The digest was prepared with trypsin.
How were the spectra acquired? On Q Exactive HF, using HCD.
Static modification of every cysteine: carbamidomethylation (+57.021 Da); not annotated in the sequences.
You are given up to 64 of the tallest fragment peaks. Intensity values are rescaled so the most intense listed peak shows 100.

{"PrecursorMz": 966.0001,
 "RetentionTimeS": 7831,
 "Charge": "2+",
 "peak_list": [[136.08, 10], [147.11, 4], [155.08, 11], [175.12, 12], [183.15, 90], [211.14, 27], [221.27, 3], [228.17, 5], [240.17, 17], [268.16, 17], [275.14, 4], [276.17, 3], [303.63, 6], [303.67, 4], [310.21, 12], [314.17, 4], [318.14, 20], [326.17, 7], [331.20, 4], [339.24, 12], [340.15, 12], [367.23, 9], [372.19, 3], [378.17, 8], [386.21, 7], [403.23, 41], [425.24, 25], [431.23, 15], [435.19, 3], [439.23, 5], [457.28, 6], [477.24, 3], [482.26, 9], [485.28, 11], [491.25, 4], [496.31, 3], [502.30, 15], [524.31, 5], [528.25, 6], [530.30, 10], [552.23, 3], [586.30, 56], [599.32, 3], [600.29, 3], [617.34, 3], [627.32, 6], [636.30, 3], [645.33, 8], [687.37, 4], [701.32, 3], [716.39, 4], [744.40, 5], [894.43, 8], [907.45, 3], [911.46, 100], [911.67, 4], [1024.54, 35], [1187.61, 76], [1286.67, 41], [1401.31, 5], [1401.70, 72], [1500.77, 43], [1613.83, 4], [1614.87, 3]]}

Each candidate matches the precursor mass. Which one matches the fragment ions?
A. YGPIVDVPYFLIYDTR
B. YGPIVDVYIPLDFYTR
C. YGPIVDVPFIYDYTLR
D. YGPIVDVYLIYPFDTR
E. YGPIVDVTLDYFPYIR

YGPIVDVYIPLDFYTR, listed as B.

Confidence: 99%
Labelled peaks: 136.08 immonium Y, 155.08 int. GP, 175.12 y1, 183.15 int. PI-CO, 211.14 int. PI, 268.16 int. GPI, 276.17 y2, 310.21 int. PIV, 314.17 int. VDV, 318.14 b3, 326.17 int. PLD, 367.23 int. GPIV, 378.17 int. DVY, 403.23 a4, 425.24 int. PIVD, 431.23 b4, 439.23 y3, 491.25 int. DVYI, 502.30 a5, 524.31 int. PIVDV, 530.30 b5, 586.30 y4, 627.32 b6-H2O, 636.30 int. PLDFY, 645.33 b6, 687.37 int. PIVDVY, 701.32 y5, 716.39 a7, 744.40 b7, 894.43 y7-NH3, 907.45 b8, 911.46 y7, 1024.54 y8, 1187.61 y9, 1286.67 y10, 1401.70 y11, 1500.77 y12, 1613.83 y13